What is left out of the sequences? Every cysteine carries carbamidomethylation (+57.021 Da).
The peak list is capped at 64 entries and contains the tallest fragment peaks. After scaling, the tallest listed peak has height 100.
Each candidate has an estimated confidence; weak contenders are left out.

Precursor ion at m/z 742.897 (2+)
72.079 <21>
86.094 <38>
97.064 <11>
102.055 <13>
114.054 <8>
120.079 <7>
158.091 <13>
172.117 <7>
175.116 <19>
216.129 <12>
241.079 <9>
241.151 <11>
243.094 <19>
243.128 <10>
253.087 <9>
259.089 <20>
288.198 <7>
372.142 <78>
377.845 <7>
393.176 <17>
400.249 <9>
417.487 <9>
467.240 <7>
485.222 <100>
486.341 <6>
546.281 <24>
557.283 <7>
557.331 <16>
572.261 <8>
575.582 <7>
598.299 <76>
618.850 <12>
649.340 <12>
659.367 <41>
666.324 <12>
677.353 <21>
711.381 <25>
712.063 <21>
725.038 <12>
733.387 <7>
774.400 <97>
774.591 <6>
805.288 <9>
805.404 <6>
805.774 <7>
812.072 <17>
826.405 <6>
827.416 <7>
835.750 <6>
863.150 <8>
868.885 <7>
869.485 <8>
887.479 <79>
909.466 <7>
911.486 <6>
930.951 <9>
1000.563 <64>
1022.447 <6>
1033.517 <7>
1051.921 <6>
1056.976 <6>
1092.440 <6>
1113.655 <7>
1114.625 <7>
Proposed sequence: (+42.01)-AEELLLDLEELR (secure)
Mods: acetylation on the N-terminus
Formula: C65H109N15O24
Monoisotopic mass: 1483.7770 Da
Bonds covered: 10 of 11
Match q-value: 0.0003
Interpreted peaks: 86.094 = Imm-L/I; 102.055 = Imm-E; 114.054 = b(1); 158.091 = y(1)-17; 175.116 = y(1); 241.079 = internal EE-18; 243.094 = b(2); 259.089 = internal EE; 288.198 = y(2); 372.142 = b(3); 485.222 = b(4); 546.281 = y(4); 557.331 = y(9)^2; 598.299 = b(5); 659.367 = y(5); 677.353 = y(11)-18^2; 711.381 = b(6); 774.400 = y(6); 826.405 = b(7); 869.485 = y(7)-18; 887.479 = y(7); 1000.563 = y(8); 1113.655 = y(9)

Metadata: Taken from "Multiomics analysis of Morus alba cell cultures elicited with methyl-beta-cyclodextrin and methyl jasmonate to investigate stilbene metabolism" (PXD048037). Sample origin: Morus alba. Conditions of this sample: material: suspension culture cells; extract: total protein, phenol extraction, tryptic digest. Peptides were produced with trypsin as the protease. MS/MS on 6550 iFunnel Q-TOF LC/MS, fragmentation by CID.